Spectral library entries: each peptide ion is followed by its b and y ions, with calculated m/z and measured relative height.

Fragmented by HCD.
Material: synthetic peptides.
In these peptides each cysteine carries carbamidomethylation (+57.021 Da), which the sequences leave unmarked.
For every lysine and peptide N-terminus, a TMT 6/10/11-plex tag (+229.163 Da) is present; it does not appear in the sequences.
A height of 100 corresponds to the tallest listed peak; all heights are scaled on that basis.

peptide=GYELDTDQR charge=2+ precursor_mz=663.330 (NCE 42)
[175.119,20] y1+
[287.192,11] b1+
[303.178,100] y2+
[418.204,1] y3+
[450.255,10] b2+
[519.252,13] y4+
[579.298,26] b3+
[634.279,1] y5+
[692.382,6] b4+
[747.363,3] y6+
[807.409,19] b5+
[908.456,2] b6+
[1023.483,8] b7+

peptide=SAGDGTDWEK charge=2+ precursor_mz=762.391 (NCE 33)
[317.202,33] b1+
[376.276,64] y1+
[388.239,22] b2+
[445.261,9] b3+
[505.318,17] y2+
[560.288,100] b4+
[617.309,6] b5+
[691.398,82] y3+
[718.357,7] b6+
[806.425,8] y4+
[833.384,64] b7+
[907.472,2] y5+
[964.494,38] y6+
[1019.463,5] b8+
[1079.521,3] y7+
[1136.542,7] y8+
[1148.506,10] b9+
[1207.579,6] y9+

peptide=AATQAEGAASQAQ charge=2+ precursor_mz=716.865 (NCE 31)
[147.076,73] y1+
[218.114,100] y2+
[301.207,6] b1+
[346.172,12] y3+
[372.244,12] b2+
[433.204,14] y4+
[473.292,12] b3+
[504.241,4] y5+
[601.351,35] b4+
[672.388,31] b5+
[801.430,35] b6+
[858.452,29] b7+
[929.489,47] b8+
[1000.526,39] b9+
[1087.558,16] b10+
[1215.617,12] b11+
[1286.654,6] b12+

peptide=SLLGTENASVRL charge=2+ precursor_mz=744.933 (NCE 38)
[132.102,2] y1+
[288.203,13] y2+
[317.202,100] b1+
[387.271,8] y3+
[430.286,81] b2+
[474.303,6] y4+
[543.370,46] b3+
[545.341,7] y5+
[600.392,19] b4+
[659.383,22] y6+
[679.385,23] b11++
[701.440,18] b5+
[788.426,5] y7+
[830.482,21] b6+
[889.474,4] y8+
[944.525,13] b7+
[946.495,33] y9+
[1015.562,8] b8+
[1059.579,21] y10+
[1102.594,8] b9+
[1172.663,11] y11+
[1201.663,4] b10+

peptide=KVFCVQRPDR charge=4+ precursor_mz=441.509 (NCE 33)
[175.119,85] y1+
[194.103,6] y3++
[272.154,3] y4++
[290.146,3] y2+
[294.218,15] b1++
[336.183,3] y5++
[343.752,31] b2++
[385.717,3] y6++
[387.199,58] y3+
[417.286,69] b3++
[459.613,23] b7+++
[465.732,5] y7++
[497.301,71] b4++
[530.306,100] b9+++
[539.267,15] y8++
[546.836,31] b5++
[588.801,13] y9++
[610.865,11] b6++

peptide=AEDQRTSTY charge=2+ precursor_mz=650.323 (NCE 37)
[182.081,6] y1+
[283.129,7] y2+
[301.207,9] b1+
[415.222,9] b5++
[430.250,13] b2+
[465.746,2] b6++
[509.262,3] b7++
[545.277,100] b3+
[559.786,7] b8++
[627.310,3] y5+
[673.335,9] b4+
[755.368,71] y6+
[870.395,5] y7+
[999.438,4] y8+

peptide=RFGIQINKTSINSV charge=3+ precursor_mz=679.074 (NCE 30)
[205.118,100] y2+
[802.488,100] b10++
[859.030,100] b11++
[916.051,100] b12++

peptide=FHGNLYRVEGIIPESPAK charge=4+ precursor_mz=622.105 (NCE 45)
[257.652,4] b2++
[272.686,33] y3++
[316.202,3] y4++
[343.185,17] b4++
[376.276,100] y1+
[377.239,21] b1+
[399.727,8] b5++
[447.313,80] y2+
[481.258,3] b6++
[514.298,11] b2+
[544.366,69] y3+
[559.309,15] b7++
[563.324,3] y13+++
[571.319,4] b3+
[608.843,3] b8++
[631.398,33] y4+
[673.364,25] b9++
[685.362,9] b4+
[701.875,64] b10++
[758.417,23] b11++
[760.440,9] y5+
[798.446,9] b5+
[814.959,3] b12++
[857.493,11] y6+
[961.509,6] b6+
[1345.721,3] b9+
[1402.743,6] b10+
[1515.827,2] b11+

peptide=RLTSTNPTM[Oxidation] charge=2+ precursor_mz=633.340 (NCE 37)
[166.053,28] y1+
[267.101,20] y2+
[364.154,30] y3+
[386.271,8] b1+
[394.745,6] b5++
[451.766,80] b6++
[478.197,1] y4+
[499.355,2] b2+
[500.293,43] b7++
[550.817,32] b8++
[600.403,2] b3+
[687.435,3] b4+
[788.483,10] b5+
[902.526,100] b6+
[999.578,1] b7+
[1100.626,3] b8+

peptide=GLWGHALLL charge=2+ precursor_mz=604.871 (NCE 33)
[245.186,3] y2+
[390.721,65] b5++
[400.276,1] b2+
[426.240,100] b6++
[482.782,42] b7++
[539.324,7] b8++
[586.355,2] b3+
[643.377,10] b4+
[780.435,3] b5+
[851.473,2] b6+